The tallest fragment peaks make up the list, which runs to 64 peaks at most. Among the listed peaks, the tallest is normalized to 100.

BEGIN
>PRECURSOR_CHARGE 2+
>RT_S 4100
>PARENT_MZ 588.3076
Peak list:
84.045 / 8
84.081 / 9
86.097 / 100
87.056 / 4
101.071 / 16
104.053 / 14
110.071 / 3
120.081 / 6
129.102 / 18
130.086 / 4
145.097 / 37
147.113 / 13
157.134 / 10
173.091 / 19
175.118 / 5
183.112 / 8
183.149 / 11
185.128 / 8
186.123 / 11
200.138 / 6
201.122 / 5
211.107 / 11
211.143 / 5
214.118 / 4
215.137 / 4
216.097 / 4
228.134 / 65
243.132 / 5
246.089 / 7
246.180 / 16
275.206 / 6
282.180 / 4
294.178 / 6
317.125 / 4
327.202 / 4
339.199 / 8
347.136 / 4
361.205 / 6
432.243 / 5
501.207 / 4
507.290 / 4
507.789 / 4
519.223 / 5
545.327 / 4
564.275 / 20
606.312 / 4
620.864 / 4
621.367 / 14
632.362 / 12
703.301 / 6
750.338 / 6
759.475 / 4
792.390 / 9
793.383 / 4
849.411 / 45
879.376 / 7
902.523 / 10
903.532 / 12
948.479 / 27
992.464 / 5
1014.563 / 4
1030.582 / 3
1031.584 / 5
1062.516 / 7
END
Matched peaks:
ion	m/z
y1+ +K	147.113
y2+ +V	246.180
y3+ +D	361.205
y4+ +A	432.243
y5+ +L	545.327
y6+ +S	632.362
y7+ +C[+57.0215]	792.390
y8+ +G	849.411
y9+ +V	948.479
y10+ +N	1062.516
b2+ +IN	228.134
b3+ +V	327.202
y1-H2O+	129.102
y1-NH3+	130.086
b2-NH3+	211.107
a2+	200.138
int SL-H2O	183.112
int NV-CO	186.123
int SL	201.122
int NV	214.118
int VGC[+57.0215]	317.125
Imm-K-NH3	84.081
Imm-L/I	86.097
Imm-N	87.056
Putative IDs:
1) INVGC[+57.0215]SLADVK, 99%
Mods: carbamidomethylation on C5
Elemental formula: C49H86N14O17S
Precursor mass error: -0.8 ppm
Cleavages seen: 10 of 10
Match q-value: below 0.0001
From protein: cysteine-S-conjugate beta-lyase (BATR1942_13565, A0ABN3ZDB3)
Measured neutral mass: 1174.601 Da
Further peaks fit a co-eluting peptide: ALLEADPEYR (2+, m/z 588.80): y1+ 175.118, b2+ 185.128, y4+ 564.275, y6+ 750.338, y7+ 879.376, y8+ 992.464

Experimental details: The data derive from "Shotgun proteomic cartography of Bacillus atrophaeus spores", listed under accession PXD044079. The sample is from Bacillus atrophaeus ATCC 9372. Sample details: strain: ATCC 9372; material: spores; extract: SDS-PAGE single band, trypsin digest. Proteolysis was carried out with trypsin. What were the spectra measured on? Q Exactive HF.